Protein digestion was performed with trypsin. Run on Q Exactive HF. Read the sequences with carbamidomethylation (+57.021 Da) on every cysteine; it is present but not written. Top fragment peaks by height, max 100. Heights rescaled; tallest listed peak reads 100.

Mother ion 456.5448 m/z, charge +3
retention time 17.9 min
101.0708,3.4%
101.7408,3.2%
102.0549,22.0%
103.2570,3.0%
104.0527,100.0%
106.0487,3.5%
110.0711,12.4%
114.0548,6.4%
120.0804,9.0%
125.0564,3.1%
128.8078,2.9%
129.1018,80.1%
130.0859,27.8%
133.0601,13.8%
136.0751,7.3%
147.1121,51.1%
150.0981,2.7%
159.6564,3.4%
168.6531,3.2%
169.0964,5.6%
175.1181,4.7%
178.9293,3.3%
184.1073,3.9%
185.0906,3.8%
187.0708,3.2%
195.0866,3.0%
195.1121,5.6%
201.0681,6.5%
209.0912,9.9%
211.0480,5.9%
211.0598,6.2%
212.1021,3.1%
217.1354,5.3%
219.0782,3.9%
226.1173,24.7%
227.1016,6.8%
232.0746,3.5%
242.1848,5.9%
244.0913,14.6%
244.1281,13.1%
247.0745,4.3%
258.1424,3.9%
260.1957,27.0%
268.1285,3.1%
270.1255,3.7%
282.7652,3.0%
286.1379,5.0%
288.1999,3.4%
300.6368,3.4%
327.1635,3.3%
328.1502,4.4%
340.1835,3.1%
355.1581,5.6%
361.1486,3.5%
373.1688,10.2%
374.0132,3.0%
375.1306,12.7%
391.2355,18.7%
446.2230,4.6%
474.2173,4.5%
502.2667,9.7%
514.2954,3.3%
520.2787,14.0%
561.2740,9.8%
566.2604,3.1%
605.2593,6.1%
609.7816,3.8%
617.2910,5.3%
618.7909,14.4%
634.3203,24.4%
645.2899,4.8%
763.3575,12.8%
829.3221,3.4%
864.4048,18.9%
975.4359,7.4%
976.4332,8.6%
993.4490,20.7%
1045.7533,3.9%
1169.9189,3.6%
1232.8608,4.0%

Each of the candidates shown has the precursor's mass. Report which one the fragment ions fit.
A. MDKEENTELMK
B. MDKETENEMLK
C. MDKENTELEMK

Pick B, MDKETENEMLK.

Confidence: 0.99
Peak annotations:
ion	m/z
y1+ +K	147.1121
y2+ +L	260.1957
y3+ +M	391.2355
y4+ +E	520.2787
y5+ +N	634.3203
y6+ +E	763.3575
y7+ +T	864.4048
y8+ +E	993.4490
y9++ +K	561.2740
y10++ +D	618.7909
b2+ +MD	247.0745
b5+ +KET	605.2593
y1-H2O+	129.1018
y1-NH3+	130.0859
y2-H2O+	242.1848
y4-H2O+	502.2667
y5-NH3+	617.2910
y8-H2O+	975.4359
y8-NH3+	976.4332
y10-H2O++	609.7816
a2+	219.0782
internal EN	244.0913
internal DK	244.1281
internal KE	258.1424
internal DKE-H2O	355.1581
internal DKE	373.1688
internal NEM	375.1306
internal DKET	474.2173
imm E	102.0549
imm M	104.0527